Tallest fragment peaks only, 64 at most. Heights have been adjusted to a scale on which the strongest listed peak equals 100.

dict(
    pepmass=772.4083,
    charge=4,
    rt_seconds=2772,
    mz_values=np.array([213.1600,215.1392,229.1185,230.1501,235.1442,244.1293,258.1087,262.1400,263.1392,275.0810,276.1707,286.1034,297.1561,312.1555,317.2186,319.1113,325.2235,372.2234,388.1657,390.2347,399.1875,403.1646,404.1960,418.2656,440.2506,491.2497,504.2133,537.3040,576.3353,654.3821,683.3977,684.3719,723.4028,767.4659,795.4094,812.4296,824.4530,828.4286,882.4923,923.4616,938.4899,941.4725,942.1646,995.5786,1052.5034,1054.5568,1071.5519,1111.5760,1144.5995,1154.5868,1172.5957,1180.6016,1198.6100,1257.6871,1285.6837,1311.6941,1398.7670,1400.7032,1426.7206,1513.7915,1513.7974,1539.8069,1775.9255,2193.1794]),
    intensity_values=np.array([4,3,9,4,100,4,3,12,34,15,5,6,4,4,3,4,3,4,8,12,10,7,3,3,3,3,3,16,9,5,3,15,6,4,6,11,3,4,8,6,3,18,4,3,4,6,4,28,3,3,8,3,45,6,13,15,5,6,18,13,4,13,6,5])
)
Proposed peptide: YVLDC(+57.02)TK(+14.02)PVKDTILDISGLEQFFKDK (weak, 45%) or YVLDC(+57.02)TKPVKD(+14.02)TILDISGLEQFFKDK (very weak, 20%) or YVLDC(+57.02)TKPVK(+14.02)DTILDISGLEQFFKDK (very weak, 10%) or YVLD(+14.02)C(+57.02)TKPVKDTILDISGLEQFFKDK (very weak, 10%)
Precursor neutral mass: 3085.604 Da
Matched peaks, assuming the first:
m/z 213.1600: internal-VL
m/z 215.1392: internal-TI
m/z 229.1185: internal-LD
m/z 235.1442: a2
m/z 244.1293: y2-H2O
m/z 258.1087: internal-EQ
m/z 262.1400: y2
m/z 263.1392: b2
m/z 276.1707: internal-FK
m/z 325.2235: internal-PVK
m/z 372.2234: y3-H2O
m/z 390.2347: y3
m/z 404.1960: internal-C(+57.02)TK(+14.02)
m/z 440.2506: internal-PVKD
m/z 491.2497: b4
m/z 537.3040: y4
m/z 654.3821: internal-PVKDTI
m/z 684.3719: y5
m/z 795.4094: y6-NH3
m/z 812.4296: y6
m/z 923.4616: y7-H2O
m/z 941.4725: y7
m/z 942.1646: y24^3
m/z 1054.5568: y8
m/z 1111.5760: y9
m/z 1180.6016: y10-H2O
m/z 1198.6100: y10
m/z 1311.6941: y11
m/z 1426.7206: y12
m/z 1539.8069: y13
m/z 1775.9255: b15
m/z 2193.1794: y19

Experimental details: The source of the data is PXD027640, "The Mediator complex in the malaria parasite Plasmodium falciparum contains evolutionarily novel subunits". Organism(s): Plasmodium falciparum 3D7. The sample: strain: 3D7; genotype: PfMed31 HA-tagged; treatment: bait: PfMed31-HA. Proteins were proteolysed with trypsin. Recorded on Q Exactive.